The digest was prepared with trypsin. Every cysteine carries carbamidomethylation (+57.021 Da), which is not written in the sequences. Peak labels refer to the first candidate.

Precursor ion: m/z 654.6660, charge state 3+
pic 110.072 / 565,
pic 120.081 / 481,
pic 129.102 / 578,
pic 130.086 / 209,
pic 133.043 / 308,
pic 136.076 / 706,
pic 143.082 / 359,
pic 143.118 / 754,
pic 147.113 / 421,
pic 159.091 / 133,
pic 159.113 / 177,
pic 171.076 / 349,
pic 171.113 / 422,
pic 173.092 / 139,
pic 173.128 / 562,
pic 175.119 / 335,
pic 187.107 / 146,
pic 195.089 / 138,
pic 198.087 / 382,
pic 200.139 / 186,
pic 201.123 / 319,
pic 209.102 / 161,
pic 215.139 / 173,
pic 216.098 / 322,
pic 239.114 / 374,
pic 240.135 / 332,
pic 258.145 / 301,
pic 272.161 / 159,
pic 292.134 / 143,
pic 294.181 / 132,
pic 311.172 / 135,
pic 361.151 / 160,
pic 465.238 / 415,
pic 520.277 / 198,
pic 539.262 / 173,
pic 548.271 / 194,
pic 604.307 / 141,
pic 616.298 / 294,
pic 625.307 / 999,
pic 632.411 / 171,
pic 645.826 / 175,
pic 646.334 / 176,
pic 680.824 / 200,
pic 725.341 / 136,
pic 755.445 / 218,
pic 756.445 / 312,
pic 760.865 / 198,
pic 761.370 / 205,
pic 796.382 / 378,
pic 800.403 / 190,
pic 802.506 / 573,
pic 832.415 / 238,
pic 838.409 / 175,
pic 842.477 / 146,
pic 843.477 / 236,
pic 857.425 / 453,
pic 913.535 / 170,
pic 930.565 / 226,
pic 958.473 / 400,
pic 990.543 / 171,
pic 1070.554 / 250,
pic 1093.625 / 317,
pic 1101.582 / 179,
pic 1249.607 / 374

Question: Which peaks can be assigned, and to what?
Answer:
| m/z | ion |
|---|---|
| 175.119 | y1 |
| 800.403 | y7 |
| 857.425 | y8 |
| 958.473 | y9 |
| 548.271 | y10 2+ |
| 1249.607 | y12 |
| 625.307 | y12 2+ |
| 725.341 | y14 2+ |
| 760.865 | y15 2+ |
| 796.382 | y16 2+ |
| 171.113 | b2 |
| 258.145 | b3 |
| 539.262 | y10-H2O 2+ |
| 616.298 | y12-H2O 2+ |
| 680.824 | y13-H2O 2+ |
| 240.135 | b3-H2O |
| 143.118 | a2 |
| 272.161 | internal-SIA |
| 110.072 | imm. H |
| 159.091 | imm. W |
| 761.370 | y15 2+ isotope |

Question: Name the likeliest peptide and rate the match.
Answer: GISIAAAEPGHTGPAWEAAR (99%)